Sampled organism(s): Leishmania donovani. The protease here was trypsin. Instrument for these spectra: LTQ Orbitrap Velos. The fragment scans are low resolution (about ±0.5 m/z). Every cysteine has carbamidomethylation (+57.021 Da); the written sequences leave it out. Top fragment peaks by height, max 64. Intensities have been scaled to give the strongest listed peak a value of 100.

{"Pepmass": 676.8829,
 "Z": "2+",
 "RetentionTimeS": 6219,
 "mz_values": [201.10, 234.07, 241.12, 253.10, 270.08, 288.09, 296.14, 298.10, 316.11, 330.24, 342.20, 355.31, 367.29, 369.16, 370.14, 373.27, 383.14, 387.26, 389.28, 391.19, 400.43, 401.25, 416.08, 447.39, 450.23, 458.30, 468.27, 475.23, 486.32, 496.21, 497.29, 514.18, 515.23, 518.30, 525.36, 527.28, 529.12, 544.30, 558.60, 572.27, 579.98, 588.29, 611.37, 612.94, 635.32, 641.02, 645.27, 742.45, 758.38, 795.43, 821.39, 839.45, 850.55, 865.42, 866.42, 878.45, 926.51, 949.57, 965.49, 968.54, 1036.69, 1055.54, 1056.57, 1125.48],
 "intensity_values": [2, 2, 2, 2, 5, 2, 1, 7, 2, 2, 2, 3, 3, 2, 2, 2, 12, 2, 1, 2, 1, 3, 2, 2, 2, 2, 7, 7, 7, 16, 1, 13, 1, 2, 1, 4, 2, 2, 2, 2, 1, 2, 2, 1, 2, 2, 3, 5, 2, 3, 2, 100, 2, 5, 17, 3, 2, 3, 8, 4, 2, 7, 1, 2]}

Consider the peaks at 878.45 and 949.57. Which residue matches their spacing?
Difference 71.12, in line with alanine (A) (residue mass 71.04).

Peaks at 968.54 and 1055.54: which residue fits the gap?
The observed gap, 87.00, agrees with the residue mass of serine (S), 87.03.

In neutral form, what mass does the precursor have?
Computed: 1351.751 Da. Method: (m/z − 1.00728) × 2.

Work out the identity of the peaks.
475.23 (y4) | 645.27 (y6 +GI) | 742.45 (y7 +P) | 839.45 (y8 +P) | 968.54 (y9 +E) | 1055.54 (y10 +S) | 298.10 (b3 +ALL) | 514.18 (b5 +SE) | 878.45 (b9) | 949.57 (b10 +A) | 367.29 (b4-H2O) | 496.21 (b5-H2O) | 270.08 (a3) | 486.32 (a5) | 497.29 (b5-H2O M+1) | 515.23 (b5 M+1) | 1056.57 (y10 M+1)

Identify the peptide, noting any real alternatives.
* ALLSEPPGIATQR, probability 99%

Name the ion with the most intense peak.
The m/z 839.45 peak is y8, meaning the last 8 residues (PPGIATQR), charge 1+.

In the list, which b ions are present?
b3, b5, b9 and b10.

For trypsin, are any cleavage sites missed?
Zero.

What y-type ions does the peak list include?
y4, y6, y7, y8, y9 and y10.